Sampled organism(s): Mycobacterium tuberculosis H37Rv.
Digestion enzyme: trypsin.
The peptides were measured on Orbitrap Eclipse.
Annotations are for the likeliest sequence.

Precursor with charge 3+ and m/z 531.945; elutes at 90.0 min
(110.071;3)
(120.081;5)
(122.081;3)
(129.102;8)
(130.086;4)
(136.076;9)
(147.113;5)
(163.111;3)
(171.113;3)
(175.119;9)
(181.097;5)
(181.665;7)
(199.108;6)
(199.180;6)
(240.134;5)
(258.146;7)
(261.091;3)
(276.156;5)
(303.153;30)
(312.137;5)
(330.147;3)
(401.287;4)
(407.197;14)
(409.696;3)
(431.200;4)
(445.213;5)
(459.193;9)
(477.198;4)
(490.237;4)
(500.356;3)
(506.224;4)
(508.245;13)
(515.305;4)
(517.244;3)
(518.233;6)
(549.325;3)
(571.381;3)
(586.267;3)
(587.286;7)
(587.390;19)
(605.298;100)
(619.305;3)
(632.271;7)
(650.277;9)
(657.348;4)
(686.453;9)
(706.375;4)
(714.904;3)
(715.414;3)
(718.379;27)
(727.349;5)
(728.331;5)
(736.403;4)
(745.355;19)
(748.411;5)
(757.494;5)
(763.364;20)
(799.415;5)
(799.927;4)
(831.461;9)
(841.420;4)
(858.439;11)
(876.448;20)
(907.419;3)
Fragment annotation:
147.113 → y1 +K
276.156 → y2 +E
407.197 → y3 +M
508.245 → y4 +T
605.298 → y5 +P
303.153 → y5(2+)
718.379 → y6 +L
831.461 → y7 +L
258.146 → b2 +EK
650.277 → b5 +NYD
763.364 → b6 +L
876.448 → b7 +L
129.102 → y1-H2O
130.086 → y1-NH3
490.237 → y4-H2O
587.286 → y5-H2O
240.134 → b2-H2O
517.244 → b4-H2O
632.271 → b5-H2O
745.355 → b6-H2O
858.439 → b7-H2O
171.113 → int(PT-CO)
181.097 → int(PT-H2O)
199.108 → int(PT)
261.091 → int(ME)
312.137 → int(PTM-H2O)
330.147 → int(PTM)
459.193 → int(PTME)
506.224 → int(NYDL)
136.076 → immonium Y
Leading candidate: EKNYDLLLPTMEK
P(correct): 0.99
Formula: C71H116N16O23S
Monoisotopic mass: 1592.8120 Da
Cleavages seen: 9 of 12
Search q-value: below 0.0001
Neutral mass: 1592.813 Da